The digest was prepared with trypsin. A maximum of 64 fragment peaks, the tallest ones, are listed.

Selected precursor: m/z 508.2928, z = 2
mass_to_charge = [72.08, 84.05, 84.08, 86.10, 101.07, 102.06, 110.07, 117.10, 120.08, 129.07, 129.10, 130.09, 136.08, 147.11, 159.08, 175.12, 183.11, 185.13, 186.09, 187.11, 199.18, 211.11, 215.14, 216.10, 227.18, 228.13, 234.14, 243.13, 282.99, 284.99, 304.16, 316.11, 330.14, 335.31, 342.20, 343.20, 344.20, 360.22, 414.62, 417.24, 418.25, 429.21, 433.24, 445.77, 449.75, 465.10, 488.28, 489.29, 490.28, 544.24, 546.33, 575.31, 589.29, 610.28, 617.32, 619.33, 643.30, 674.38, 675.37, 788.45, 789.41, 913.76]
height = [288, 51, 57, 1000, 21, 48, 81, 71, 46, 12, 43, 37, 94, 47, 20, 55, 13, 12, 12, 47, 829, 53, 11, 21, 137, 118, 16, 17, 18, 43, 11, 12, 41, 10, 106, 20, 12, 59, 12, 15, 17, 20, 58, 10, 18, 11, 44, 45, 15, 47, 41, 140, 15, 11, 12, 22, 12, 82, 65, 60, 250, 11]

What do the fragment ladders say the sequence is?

The precursor ion (m/z 508.2928, charge 2+) has a neutral mass of 1014.571 Da.

y ions in order from the C-terminus, measured from water plus a proton (19.018):
y1 147.11: +128.09 = K
y3 360.22: +213.11 = possibly G + R, or N + V
y4 488.28: +128.06 = Q
y5 575.31: +87.03 = S
y6 674.38: +99.07 = V
y7 789.41: +115.03 = D
From the last y ion to the whole peptide (MH+): 226.17 = a gap consistent with L/I + L/I

b ions, from the N-terminus, starting at a proton (1.007):
b2 227.18: +226.17 = a gap consistent with L/I + L/I
b3 342.20: +115.02 = D

These steps get as far as [gap 226.17]DVSQ[gap 213.11]K, leaving the gaps open.

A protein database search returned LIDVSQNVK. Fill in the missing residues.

LI weighs 226.168, for the gap of 226.17.
NV weighs 213.111, for the gap of 213.11.
Total: 1014.571 Da calculated, 1014.571 Da from the precursor.

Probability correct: 0.99
Peak identities:
72.08 → imm(V)
84.05 → imm(Q-NH3)
84.08 → imm(K-NH3)
86.10 → imm(L/I)
101.07 → imm(Q)
129.10 → y1-H2O+
130.09 → y1-NH3+
147.11 → y1+
187.11 → int. VS
199.18 → a2+
216.10 → int. SQ
227.18 → b2+
330.14 → int. SQN
342.20 → b3+
343.20 → y3-NH3+
360.22 → y3+
429.21 → int. VSQN
488.28 → y4+
575.31 → y5+
674.38 → y6+
789.41 → y7+